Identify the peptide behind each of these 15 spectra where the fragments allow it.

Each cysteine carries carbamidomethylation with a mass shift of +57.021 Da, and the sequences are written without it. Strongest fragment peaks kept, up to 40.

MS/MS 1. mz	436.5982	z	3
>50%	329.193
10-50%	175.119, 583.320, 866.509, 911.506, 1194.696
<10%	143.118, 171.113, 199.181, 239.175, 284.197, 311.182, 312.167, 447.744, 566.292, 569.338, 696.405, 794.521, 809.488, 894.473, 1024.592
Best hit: LGLIPLRTDPGR
P(correct): 0.99
Mods: none
Formula: C58H102N18O16
Error: +0.5 ppm
Bonds covered: 6 of 11
From protein: DNA-directed RNA polymerase subunit Rpo3 (rpoD, A0A060HFP5)
Labelled peaks: a2 = 143.118 | b2 = 171.113 | y1 = 175.119 | b3 = 284.197 | y3-H2O = 311.182 | y3-NH3 = 312.167 | y3 = 329.193 | y8-NH3++ = 447.744 | y10++ = 569.338 | internal PLRTD = 583.320 | y8-NH3 = 894.473 | y8 = 911.506 | y9 = 1024.592 | y11 = 1194.696

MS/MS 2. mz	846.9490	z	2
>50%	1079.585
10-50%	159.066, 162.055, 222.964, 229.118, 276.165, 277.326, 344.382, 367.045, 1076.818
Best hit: VEVGQTPHEVLVETR
P(correct): 0.60
Labelled peaks: b2 = 229.118 | y2 = 276.165 | y9 = 1079.585

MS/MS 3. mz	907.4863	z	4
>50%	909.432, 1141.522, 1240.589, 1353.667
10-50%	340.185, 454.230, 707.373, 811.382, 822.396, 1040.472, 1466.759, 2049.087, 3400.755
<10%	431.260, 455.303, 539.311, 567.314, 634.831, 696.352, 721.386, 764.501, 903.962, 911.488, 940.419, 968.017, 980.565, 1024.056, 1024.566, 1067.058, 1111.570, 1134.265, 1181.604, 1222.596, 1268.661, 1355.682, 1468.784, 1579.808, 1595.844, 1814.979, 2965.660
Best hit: LLPELNLEDEKLSPDVLNKLIVTMSDFENAVK
P(correct): 0.90
Mods: none
Formula: C162H268N38O53S
Error: -0.1 ppm
Bonds covered: 12 of 31
From protein: AAA family ATPase, CDC48 subfamily protein (cdc48-6, A0A060HU21)
Labelled peaks: internal LPE = 340.185 | y4 = 431.260 | internal PELN = 454.230 | internal PELNL = 567.314 | internal PELNLE = 696.352 | y6 = 707.373 | y7 = 822.396 | y8 = 909.432 | y16++ = 911.488 | y9 = 1040.472 | y19++ = 1067.058 | y30+++ = 1134.265 | y10 = 1141.522 | y11 = 1240.589 | y12 = 1353.667 | y13 = 1466.759 | y30 = 3400.755

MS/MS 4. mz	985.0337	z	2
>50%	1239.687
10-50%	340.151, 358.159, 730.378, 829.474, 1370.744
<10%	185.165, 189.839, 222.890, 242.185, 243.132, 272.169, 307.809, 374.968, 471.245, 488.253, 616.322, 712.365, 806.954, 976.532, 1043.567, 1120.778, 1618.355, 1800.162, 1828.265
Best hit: ELDLKMPVVDPVKCVAR
P(correct): 0.90
Mods: only the fixed ones
Formula: C86H149N23O25S2
Error: -0.4 ppm
Bonds covered: 7 of 16
From protein: Transcription initiation factor IIB (tfb1, A0A060HC45)
Labelled peaks: internal LK = 242.185 | b2 = 243.132 | b3-H2O = 340.151 | b3 = 358.159 | b4 = 471.245 | internal DLKM = 488.253 | y5-NH3 = 616.322 | b6-H2O = 712.365 | b6 = 730.378 | y7 = 829.474 | parent-NH3++ = 976.532 | y9 = 1043.567 | y11 = 1239.687 | y12 = 1370.744

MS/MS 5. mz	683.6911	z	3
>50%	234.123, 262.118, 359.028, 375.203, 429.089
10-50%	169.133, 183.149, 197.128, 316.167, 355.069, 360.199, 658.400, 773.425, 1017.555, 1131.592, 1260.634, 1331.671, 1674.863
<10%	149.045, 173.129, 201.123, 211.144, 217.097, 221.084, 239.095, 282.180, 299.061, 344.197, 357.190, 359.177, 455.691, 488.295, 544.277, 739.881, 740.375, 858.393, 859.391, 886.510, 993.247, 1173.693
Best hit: NFLPVFAENMIDGIKANR
P(correct): 0.99
Mods: none
Formula: C92H145N25O26S
Error: +0.1 ppm
Bonds covered: 12 of 17
From protein: Putative fumarate hydratase (fumC, A0A060HQS5)
Labelled peaks: internal PV-CO = 169.133 | internal LP-CO = 183.149 | internal PV = 197.128 | internal LP = 211.144 | a2 = 234.123 | b2 = 262.118 | internal PVF = 344.197 | b3-H2O = 357.190 | internal NMI = 359.177 | y3 = 360.199 | b3 = 375.203 | y4 = 488.295 | internal PVFAE = 544.277 | y6 = 658.400 | y13++ = 739.881 | y7 = 773.425 | y8 = 886.510 | y9 = 1017.555 | y10 = 1131.592 | y11 = 1260.634 | y12 = 1331.671 | y15 = 1674.863

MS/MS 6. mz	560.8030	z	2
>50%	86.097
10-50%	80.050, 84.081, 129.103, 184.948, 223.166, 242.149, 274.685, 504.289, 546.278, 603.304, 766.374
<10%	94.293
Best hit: GALLYGPSGTGK
P(correct): 0.90
Mods: none
Formula: C50H81N13O16
Error: -0.9 ppm
Bonds covered: 4 of 11
From protein: AAA family ATPase, CDC48 subfamily (cdc48-1, A0A060HGR4)
Labelled peaks: K-NH3 immonium = 84.081 | L/I immonium = 86.097 | y1-H2O = 129.103 | b3 = 242.149 | y6 = 546.278 | y7 = 603.304 | y8 = 766.374

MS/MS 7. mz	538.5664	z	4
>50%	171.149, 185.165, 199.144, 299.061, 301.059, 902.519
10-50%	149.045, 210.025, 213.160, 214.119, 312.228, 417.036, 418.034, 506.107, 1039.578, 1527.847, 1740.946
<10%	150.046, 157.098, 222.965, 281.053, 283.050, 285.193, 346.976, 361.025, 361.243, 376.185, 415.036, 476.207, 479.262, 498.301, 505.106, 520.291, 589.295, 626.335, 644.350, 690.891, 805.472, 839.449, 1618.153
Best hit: VVLVGGVFDLIHPGHIHTLK
P(correct): 0.99
Mods: none
Formula: C102H163N27O24
Error: +0.0 ppm
Bonds covered: 10 of 19
From protein: Putative FAD synthase (ribL, A0A060HMT7)
Labelled peaks: internal VG = 157.098 | a2 = 171.149 | internal VL-CO = 185.165 | b2 = 199.144 | internal VL = 213.160 | internal VGG = 214.119 | b3 = 312.228 | y3 = 361.243 | internal FDL = 376.185 | internal DLIH = 479.262 | y4 = 498.301 | y9++ = 520.291 | y12++ = 690.891 | y7 = 805.472 | y8 = 902.519 | y9 = 1039.578 | y13 = 1527.847 | y16 = 1740.946

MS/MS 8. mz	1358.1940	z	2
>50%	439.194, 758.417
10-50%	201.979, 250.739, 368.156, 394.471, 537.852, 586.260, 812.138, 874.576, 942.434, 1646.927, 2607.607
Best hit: [-17.0265]-QANAAFENIQAEFLEAVKPAIAMQK
P(correct): 0.60
Labelled peaks: b4 = 368.156 | b5 = 439.194 | b6 = 586.260 | y7 = 758.417 | b9 = 942.434

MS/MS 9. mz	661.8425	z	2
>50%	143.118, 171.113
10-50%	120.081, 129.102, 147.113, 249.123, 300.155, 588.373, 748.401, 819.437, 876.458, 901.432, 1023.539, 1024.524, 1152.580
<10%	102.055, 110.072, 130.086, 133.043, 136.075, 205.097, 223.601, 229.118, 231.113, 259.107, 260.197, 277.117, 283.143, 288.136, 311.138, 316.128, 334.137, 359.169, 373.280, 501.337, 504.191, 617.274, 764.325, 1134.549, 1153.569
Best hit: AVEFGACSGAILK
P(correct): 0.99
Mods: only the fixed ones
Formula: C58H95N15O18S
Error: +0.3 ppm
Bonds covered: 10 of 12
From protein: Enolase (eno, A0A060HIS3)
Labelled peaks: E immonium = 102.055 | F immonium = 120.081 | y1-H2O = 129.102 | y1-NH3 = 130.086 | C(cam) immonium = 133.043 | a2 = 143.118 | y1 = 147.113 | b2 = 171.113 | internal FG = 205.097 | internal VE = 229.118 | internal EF-CO = 249.123 | internal EF-H2O = 259.107 | y2 = 260.197 | internal EF = 277.117 | b3 = 300.155 | internal EFG-H2O = 316.128 | internal EFG = 334.137 | y3 = 373.280 | y5 = 501.337 | y6 = 588.373 | y7 = 748.401 | y8 = 819.437 | y9 = 876.458 | y10 = 1023.539 | y11-H2O = 1134.549 | y11 = 1152.580

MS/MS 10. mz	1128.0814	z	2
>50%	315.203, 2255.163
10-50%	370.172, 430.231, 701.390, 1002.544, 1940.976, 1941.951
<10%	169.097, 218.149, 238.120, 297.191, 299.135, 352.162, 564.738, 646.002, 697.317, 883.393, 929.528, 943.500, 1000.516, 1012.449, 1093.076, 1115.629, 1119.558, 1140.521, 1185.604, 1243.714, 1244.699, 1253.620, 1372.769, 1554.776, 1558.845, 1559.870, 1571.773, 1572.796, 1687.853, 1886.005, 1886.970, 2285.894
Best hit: APSNPTEWEKLSTIGTLDPAK
P(correct): 0.99
Mods: none
Formula: C100H159N25O34
Error: +0.1 ppm
Bonds covered: 12 of 20
From protein: Putative ferritin, Dps family protein (dps2, A0A060HLA0)
Labelled peaks: b2 = 169.097 | y2 = 218.149 | b3-H2O = 238.120 | y3-H2O = 297.191 | internal PSN = 299.135 | y3 = 315.203 | b4-H2O = 352.162 | b4 = 370.172 | y4 = 430.231 | b7 = 697.317 | y7 = 701.390 | b8 = 883.393 | y17++ = 943.500 | y18++ = 1000.516 | y10 = 1002.544 | b9 = 1012.449 | y11 = 1115.629 | parent-NH3++ = 1119.558 | b10 = 1140.521 | y12 = 1243.714 | b11 = 1253.620 | y13 = 1372.769 | b14 = 1554.776 | y14 = 1558.845 | y17 = 1886.005 | b18 = 1940.976 | parent = 2255.163

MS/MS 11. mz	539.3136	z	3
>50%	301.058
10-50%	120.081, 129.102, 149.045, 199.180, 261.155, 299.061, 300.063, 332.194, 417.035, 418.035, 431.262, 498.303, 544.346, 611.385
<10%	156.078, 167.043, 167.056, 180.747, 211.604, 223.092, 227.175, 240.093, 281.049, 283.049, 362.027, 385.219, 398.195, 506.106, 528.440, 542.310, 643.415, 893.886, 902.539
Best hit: IIDTVATSTAVLVANK
P(correct): 0.99
Mods: none
Formula: C71H126N18O24
Error: -0.2 ppm
Bonds covered: 7 of 15
From protein: ATP phosphoribosyltransferase (hisG, A0A060HMB2)
Labelled peaks: y1-H2O = 129.102 | a2 = 199.180 | b2 = 227.175 | y2 = 261.155 | y3 = 332.194 | y4 = 431.262 | y5 = 544.346 | y6 = 643.415 | y9 = 902.539

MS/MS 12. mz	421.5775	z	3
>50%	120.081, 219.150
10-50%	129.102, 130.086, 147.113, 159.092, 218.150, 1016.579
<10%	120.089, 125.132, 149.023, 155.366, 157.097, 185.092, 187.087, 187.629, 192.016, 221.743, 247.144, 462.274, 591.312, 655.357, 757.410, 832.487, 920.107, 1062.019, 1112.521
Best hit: VFPSLKEMLAK
P(correct): 0.99
Mods: none
Formula: C59H99N13O15S
Error: +0.2 ppm
Bonds covered: 6 of 10
From protein: Putative 1-(5-phosphoribosyl)-5-amino-4-imidazole-carboxylate (AIR) carboxylase (NVIE_013930, A0A060HJD5)
Labelled peaks: F immonium = 120.081 | y1-H2O = 129.102 | y1-NH3 = 130.086 | y1 = 147.113 | internal PS-CO = 157.097 | internal PS = 185.092 | y2 = 218.150 | a2 = 219.150 | b2 = 247.144 | y4 = 462.274 | y5 = 591.312 | y7 = 832.487 | y9 = 1016.579

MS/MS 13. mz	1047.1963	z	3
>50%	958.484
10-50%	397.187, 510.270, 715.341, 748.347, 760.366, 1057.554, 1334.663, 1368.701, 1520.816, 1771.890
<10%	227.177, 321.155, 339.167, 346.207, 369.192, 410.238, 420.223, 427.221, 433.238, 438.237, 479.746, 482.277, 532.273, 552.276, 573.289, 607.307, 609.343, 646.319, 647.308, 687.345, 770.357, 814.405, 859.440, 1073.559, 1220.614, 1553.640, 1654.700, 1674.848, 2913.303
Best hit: [-17.0265]-QWVIVNKPSGFEPPGSVNYVPITDGEQAK
P(correct): 0.90
Mods: cyclisation to pyroglutamate on the N-terminus
Formula: C144H215N35O44
Error: +0.3 ppm
Bonds covered: 13 of 28
From protein: 30S ribosomal protein S3ae (rps3ae, A0A060HH27)
Labelled peaks: internal PPGS = 339.167 | y3 = 346.207 | a3 = 369.192 | b3 = 397.187 | internal PITD = 427.221 | internal PPGSV = 438.237 | y9++ = 479.746 | a4 = 482.277 | b4 = 510.270 | y5 = 532.273 | internal PPGSVN = 552.276 | b5 = 609.343 | y6 = 647.308 | y7 = 748.347 | y9 = 958.484 | y10 = 1057.554 | y11 = 1220.614 | y12 = 1334.663 | b12 = 1368.701 | y16 = 1674.848 | y17 = 1771.890

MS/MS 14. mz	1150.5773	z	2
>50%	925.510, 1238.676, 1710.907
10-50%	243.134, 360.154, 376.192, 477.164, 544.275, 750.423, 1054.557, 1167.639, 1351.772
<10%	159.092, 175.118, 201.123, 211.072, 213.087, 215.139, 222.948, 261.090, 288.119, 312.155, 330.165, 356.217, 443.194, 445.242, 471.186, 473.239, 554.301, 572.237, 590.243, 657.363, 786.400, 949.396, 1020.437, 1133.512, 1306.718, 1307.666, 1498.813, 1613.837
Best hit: ISEMEPDFIAIEPPELIGSGR
P(correct): 0.99
Mods: none
Formula: C102H162N24O34S
Error: -0.2 ppm
Bonds covered: 12 of 20
From protein: Triose-phosphate isomerase (tpiA, A0A060HJH7)
Labelled peaks: y1 = 175.118 | b2 = 201.123 | internal PD = 213.087 | internal IE-CO = 215.139 | internal IE = 243.134 | internal EM = 261.090 | b3-H2O = 312.155 | b3 = 330.165 | internal ELI = 356.217 | internal PDF = 360.154 | y4 = 376.192 | b4-H2O = 443.194 | internal PDFI = 473.239 | internal SEME = 477.164 | internal PDFIA = 544.275 | b5-H2O = 572.237 | b5 = 590.243 | internal PDFIAI = 657.363 | y9 = 925.510 | b8 = 949.396 | y10 = 1054.557 | b10 = 1133.512 | y11 = 1167.639 | y12 = 1238.676 | y13 = 1351.772 | y14 = 1498.813 | y15 = 1613.837 | y16 = 1710.907

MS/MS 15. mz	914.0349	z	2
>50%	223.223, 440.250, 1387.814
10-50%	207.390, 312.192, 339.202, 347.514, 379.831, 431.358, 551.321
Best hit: TPIQPIIGLTEILYQK
P(correct): 0.60
Labelled peaks: b3 = 312.192 | internal PIQ = 339.202 | b4 = 440.250 | y4 = 551.321 | y12 = 1387.814

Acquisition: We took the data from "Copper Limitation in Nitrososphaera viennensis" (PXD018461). Organism: Nitrososphaera viennensis EN76. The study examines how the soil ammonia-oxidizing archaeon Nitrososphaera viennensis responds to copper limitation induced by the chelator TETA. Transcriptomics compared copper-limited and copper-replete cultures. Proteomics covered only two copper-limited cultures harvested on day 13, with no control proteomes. The digesting enzyme was trypsin. Instrument | Q Exactive Plus. Fragment m/z values are singly charged equivalents where a charge could be assigned, and as recorded otherwise.